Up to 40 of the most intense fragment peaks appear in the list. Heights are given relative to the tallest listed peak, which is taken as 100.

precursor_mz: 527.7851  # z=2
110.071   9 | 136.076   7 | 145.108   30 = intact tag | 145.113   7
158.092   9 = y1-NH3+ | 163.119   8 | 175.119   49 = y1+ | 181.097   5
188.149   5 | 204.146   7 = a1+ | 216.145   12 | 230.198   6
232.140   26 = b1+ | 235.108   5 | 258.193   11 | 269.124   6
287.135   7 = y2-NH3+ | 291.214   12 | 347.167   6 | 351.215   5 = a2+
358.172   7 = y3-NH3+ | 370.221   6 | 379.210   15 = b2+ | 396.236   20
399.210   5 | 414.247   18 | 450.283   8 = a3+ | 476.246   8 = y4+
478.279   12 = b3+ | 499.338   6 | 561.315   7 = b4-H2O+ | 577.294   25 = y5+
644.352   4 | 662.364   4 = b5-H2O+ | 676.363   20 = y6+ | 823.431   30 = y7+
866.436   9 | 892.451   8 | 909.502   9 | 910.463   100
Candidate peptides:
1) (+144.10)-SFVTTAER (very high, 99%)
Mods: an iTRAQ 4-plex tag on the N-terminus
Chemical formula: C43[13C]3H75N12[15N]O15
Calculated mass: 1053.5577 Da
Precursor error: -1.9 ppm
Share of listed intensity explained: 49%
Cleavages seen: 5 of 7
Observed mass: 1053.556 Da
Termini: one end was not made by the enzyme
Residues whose order the peaks leave open: T5-E7

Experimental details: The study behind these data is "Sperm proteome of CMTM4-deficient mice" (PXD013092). organism=Mus musculus. Recorded for this sample: material: sperm; itraq mix: Cmtm4 knockout and wild type. Proteolytic enzyme: trypsin. The data come from Q Exactive.